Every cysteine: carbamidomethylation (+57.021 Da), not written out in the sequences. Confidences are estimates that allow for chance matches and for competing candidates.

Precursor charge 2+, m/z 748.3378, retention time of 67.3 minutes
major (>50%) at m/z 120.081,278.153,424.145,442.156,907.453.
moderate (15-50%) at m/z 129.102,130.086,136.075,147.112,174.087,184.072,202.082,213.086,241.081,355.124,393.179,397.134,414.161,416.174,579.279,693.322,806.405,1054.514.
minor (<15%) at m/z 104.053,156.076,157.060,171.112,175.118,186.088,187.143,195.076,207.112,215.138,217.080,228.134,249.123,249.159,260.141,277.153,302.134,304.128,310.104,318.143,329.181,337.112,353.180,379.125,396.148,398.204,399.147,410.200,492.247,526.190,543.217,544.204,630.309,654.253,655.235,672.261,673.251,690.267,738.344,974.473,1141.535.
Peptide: [Gln->pyro-Glu]-QENSFTINSVDMK
Confidence in the match: firm
Modified residues: cyclisation to pyroglutamate on the N-terminus | Elemental formula: C63H98N16O24S | Calculated mass: 1494.6661 Da | Precursor mass error: -3.3 ppm | Intensity explained: 79% | Bonds covered: 11 of 12 | Taxon: Homo sapiens
Fragment annotation: immonium M at 104.05, immonium F at 120.08, y1-H2O at 129.10, y1-NH3 at 130.09, y1 at 147.11, internal-NS-CO at 174.09, internal-NS-H2O at 184.07, internal-TI-CO at 187.14, internal-NS at 202.08, a2 at 213.09, internal-TI at 215.14, internal-IN at 228.13, b2 at 241.08, internal-FT at 249.12, y2-H2O at 260.14, y2 at 278.15, internal-SVD at 302.13, internal-TIN at 329.18, b3-H2O at 337.11, b3 at 355.12, y3 at 393.18, a4 at 414.16, internal-NSVD at 416.17, b4-H2O at 424.15, b4 at 442.16, y4 at 492.25, y5 at 579.28, b6-H2O at 672.26, b6-NH3 at 673.25, b6 at 690.27, y6 at 693.32, y7 at 806.41, y8 at 907.45, y9 at 1054.51

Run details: The sample was obtained from Homo sapiens. The sample: clinical group: rheumatoid arthritis; material: CD19+ B cells; treatment: tocilizumab; time: 4 months; method: LC-MS/MS Q Exactive. Fragmentation: HCD.